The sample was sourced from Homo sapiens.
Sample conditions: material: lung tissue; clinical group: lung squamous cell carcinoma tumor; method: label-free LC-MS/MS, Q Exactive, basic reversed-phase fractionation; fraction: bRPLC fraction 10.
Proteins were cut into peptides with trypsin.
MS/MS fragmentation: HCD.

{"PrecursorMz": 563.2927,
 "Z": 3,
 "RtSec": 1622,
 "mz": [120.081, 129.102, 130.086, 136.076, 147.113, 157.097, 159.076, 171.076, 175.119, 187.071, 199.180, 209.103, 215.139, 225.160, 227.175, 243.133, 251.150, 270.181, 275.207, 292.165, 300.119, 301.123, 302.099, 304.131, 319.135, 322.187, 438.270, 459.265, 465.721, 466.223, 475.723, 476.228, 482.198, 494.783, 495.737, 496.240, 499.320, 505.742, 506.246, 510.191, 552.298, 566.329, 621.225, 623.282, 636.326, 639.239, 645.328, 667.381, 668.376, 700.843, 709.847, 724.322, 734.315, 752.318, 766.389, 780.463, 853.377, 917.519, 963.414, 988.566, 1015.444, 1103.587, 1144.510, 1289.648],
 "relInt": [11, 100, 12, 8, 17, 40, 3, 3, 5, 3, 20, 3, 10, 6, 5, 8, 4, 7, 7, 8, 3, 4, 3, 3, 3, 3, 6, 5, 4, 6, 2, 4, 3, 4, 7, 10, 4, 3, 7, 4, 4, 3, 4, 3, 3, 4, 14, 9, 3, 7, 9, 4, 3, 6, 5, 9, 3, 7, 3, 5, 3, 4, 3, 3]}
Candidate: [Carbamyl]-LLEGEDAHLTQYKK
Probability correct: 99%
Not ruled out: none in contention
Theoretical neutral mass: 1686.8577 Da
Share of listed intensity explained: 68%
Cleavages seen: 12 of 13
Source protein: Keratin, type I cytoskeletal 17 (KRT17, Q04695)
Peak annotations:
129.10 → a1
130.09 → y1-NH3
136.08 → imm(Y)
147.11 → y1
157.10 → b1
159.08 → internal EG-CO
187.07 → internal EG
209.10 → internal AH
215.14 → internal LT
243.13 → internal LE
251.15 → internal HL
270.18 → b2
275.21 → y2
292.17 → internal YK
302.10 → internal GED
322.19 → internal AHL
438.27 → y3
459.27 → y7++
494.78 → y8++
552.30 → y9++
566.33 → y4
636.33 → y11-H2O++
645.33 → y11++
667.38 → y5
700.84 → y12-H2O++
709.85 → y12++
766.39 → y13++
780.46 → y6
917.52 → y7
988.57 → y8
1103.59 → y9
1289.65 → y11